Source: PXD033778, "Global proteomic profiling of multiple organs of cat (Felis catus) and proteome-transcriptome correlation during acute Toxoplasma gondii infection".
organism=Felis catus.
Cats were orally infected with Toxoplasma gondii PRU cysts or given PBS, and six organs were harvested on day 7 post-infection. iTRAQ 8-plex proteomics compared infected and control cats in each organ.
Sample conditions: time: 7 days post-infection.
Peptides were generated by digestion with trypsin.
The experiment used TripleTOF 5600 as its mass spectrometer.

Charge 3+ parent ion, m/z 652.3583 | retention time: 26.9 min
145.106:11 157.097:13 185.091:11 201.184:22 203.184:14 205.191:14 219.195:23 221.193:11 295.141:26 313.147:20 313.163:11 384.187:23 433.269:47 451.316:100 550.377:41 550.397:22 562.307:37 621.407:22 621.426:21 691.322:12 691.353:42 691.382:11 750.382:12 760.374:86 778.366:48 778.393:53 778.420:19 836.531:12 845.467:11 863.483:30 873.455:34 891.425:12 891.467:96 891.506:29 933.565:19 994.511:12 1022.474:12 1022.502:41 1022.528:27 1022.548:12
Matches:
- [iTRAQ8plex]-QEESLMPSQAVK[iTRAQ8plex] (0.99)
Mods: an iTRAQ 8-plex tag on the N-terminus and an iTRAQ 8-plex tag on K12 | Chemical formula: C70[13C]14H143N21[15N]2O27S | Calculated mass: 1954.0655 Da | Bond coverage: 10 of 11 | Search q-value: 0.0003 | Protein: EH domain-containing protein 1 (MAP4K2, A0ABI8AQW1) | Protein positions: 413-424 | Organism: Felis catus | Neutral mass: 1954.053 Da | Order not fixed by the main ion series: S8-Q9
Fragment matches: internal PS-CO at 157.097; internal PS at 185.091; internal PSQ-H2O at 295.141; internal PSQ at 313.147; internal PSQA at 384.187; b_1 at 433.269; y_1 at 451.316; y_2 at 550.377; b_2 at 562.307; y_3 at 621.426; b_3 at 691.353; b_4-H2O at 760.374; b_4 at 778.393; y_5 at 836.531; b_5-H2O at 873.455; b_5 at 891.467; y_6 at 933.565; a_6 at 994.511; b_6 at 1022.502